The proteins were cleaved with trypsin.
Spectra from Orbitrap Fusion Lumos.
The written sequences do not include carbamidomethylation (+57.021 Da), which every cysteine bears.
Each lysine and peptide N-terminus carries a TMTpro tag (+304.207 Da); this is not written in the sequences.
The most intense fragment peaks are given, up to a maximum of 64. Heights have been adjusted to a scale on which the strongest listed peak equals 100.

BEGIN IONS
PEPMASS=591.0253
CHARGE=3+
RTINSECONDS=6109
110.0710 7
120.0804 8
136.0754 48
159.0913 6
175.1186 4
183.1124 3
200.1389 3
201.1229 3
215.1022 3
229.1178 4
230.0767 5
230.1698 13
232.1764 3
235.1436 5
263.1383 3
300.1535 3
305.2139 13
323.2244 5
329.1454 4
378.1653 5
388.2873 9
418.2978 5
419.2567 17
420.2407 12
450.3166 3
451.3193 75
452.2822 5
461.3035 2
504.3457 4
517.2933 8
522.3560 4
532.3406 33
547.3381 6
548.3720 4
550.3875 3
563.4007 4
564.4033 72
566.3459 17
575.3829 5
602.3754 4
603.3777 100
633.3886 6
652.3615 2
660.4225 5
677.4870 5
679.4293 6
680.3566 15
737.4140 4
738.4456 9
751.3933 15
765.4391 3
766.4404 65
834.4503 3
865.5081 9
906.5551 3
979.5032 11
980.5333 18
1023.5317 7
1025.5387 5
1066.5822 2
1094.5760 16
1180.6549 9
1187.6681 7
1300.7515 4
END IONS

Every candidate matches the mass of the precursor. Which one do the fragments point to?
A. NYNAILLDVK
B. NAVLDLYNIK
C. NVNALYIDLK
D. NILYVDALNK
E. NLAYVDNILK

Option: E; peptide: NLAYVDNILK. Count of matched b and y ions: 3 for A, 3 for B, 4 for C, 3 for D and 11 for E.

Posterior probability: 0.99
Assignments: 136.0754 = Imm-Y | 215.1022 = int VD | 230.0767 = int DN | 235.1436 = int YV-CO | 263.1383 = int YV | 305.2139 = cleaved tag | 329.1454 = int VDN | 378.1653 = int YVD | 419.2567 = b1 | 451.3193 = y1 | 504.3457 = a2 | 532.3406 = b2 | 564.4033 = y2 | 575.3829 = a3 | 603.3777 = b3 | 677.4870 = y3 | 738.4456 = a4 | 766.4404 = b4 | 865.5081 = b5 | 906.5551 = y5 | 980.5333 = b6 | 1066.5822 = a7 | 1094.5760 = b7